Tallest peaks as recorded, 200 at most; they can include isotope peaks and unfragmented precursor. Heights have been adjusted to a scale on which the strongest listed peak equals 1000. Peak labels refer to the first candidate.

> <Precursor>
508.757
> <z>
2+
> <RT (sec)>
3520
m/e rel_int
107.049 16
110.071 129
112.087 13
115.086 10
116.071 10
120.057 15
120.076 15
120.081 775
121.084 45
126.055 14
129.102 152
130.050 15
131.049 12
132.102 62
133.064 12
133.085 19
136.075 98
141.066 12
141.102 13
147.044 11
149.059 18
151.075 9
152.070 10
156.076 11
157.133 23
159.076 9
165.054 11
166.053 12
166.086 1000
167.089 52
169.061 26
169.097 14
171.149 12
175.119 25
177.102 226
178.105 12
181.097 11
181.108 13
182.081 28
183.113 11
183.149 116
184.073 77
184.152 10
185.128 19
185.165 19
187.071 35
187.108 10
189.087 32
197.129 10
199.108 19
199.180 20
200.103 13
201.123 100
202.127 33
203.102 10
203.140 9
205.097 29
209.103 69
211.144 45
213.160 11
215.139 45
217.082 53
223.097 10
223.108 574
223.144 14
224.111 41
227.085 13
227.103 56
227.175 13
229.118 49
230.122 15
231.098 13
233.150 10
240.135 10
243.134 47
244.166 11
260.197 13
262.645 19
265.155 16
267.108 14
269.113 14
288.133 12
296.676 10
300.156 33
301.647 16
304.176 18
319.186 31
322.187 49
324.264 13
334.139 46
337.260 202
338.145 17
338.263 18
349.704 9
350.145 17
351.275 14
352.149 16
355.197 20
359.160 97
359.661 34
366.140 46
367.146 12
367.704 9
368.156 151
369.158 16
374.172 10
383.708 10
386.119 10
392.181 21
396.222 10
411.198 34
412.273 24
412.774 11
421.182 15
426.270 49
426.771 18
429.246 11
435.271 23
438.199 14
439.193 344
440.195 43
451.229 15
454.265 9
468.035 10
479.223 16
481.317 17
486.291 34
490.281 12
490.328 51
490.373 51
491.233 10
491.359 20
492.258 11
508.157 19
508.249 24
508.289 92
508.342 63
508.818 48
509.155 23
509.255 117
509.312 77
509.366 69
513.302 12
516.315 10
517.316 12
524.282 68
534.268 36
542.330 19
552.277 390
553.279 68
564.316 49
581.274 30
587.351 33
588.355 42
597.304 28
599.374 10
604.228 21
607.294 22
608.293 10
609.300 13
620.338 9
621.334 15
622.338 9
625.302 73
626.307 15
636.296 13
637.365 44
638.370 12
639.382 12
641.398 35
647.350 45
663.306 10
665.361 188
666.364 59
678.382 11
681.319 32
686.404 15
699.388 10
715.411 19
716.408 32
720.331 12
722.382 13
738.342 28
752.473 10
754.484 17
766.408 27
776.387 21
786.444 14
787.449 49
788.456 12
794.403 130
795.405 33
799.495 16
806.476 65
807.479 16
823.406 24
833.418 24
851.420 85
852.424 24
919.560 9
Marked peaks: 166.086 -> y1; 223.108 -> y2; 352.149 -> y3; 231.098 -> b2; 368.156 -> b3; 439.193 -> b4; 552.277 -> b5; 665.361 -> b6; 794.403 -> b7; 851.420 -> b8; 205.097 -> y2-H2O; 334.139 -> y3-H2O; 350.145 -> b3-H2O; 421.182 -> b4-H2O; 534.268 -> b5-H2O; 647.350 -> b6-H2O; 776.387 -> b7-H2O; 833.418 -> b8-H2O; 203.102 -> a2; 411.198 -> a4; 524.282 -> a5; 637.365 -> a6; 766.408 -> a7; 157.133 -> AL-CO internal; 159.076 -> EG-CO internal; 169.061 -> EG-H2O internal; 181.108 -> HA-CO internal; 185.128 -> AL internal; 187.071 -> EG internal; 199.180 -> LL-CO internal; 209.103 -> HA internal; 215.139 -> LE-CO internal; 227.175 -> LL internal; 243.134 -> LE internal; 267.108 -> EH internal; 300.156 -> LEG internal; 322.187 -> HAL internal; 338.145 -> EHA internal; 435.271 -> HALL internal; 451.229 -> EHAL internal; 110.071 -> imm H; 120.081 -> imm F; 121.084 -> imm F isotope; 167.089 -> y1 isotope; 224.111 -> y2 isotope; 369.158 -> b3 isotope; 440.195 -> b4 isotope; 553.279 -> b5 isotope; 638.370 -> a6 isotope; 666.364 -> b6 isotope; 795.405 -> b7 isotope; 852.424 -> b8 isotope
First choice: TEHALLEGF (high)
Monoisotopic mass: 1015.4975 Da | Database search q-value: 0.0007 | From protein: Vacuolar protein sorting-associated protein 33B (VPS33B, Q9H267) | Location: 366-374 | Taxon: Homo sapiens | Observed mass: 1015.499 Da

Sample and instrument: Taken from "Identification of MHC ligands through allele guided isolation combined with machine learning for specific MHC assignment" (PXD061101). Sample origin: Homo sapiens. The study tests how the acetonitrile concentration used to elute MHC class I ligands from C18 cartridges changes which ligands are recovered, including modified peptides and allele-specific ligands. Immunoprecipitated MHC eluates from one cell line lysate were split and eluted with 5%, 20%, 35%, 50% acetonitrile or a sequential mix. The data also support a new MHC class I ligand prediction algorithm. W6/32 immunoprecipitation of MHC class I from CHAPS lysates, TFA elution, split onto C18 Sep-Pak with 5/20/35/50% ACN or sequential elution, C18 desalting; nanoLC (EASY-nLC 1200, C18-AQ, 44 min) on Orbitrap Exploris 480 / Q Exactive, DDA. Protease digestion: not performed. For these spectra the fragmentation method was HCD.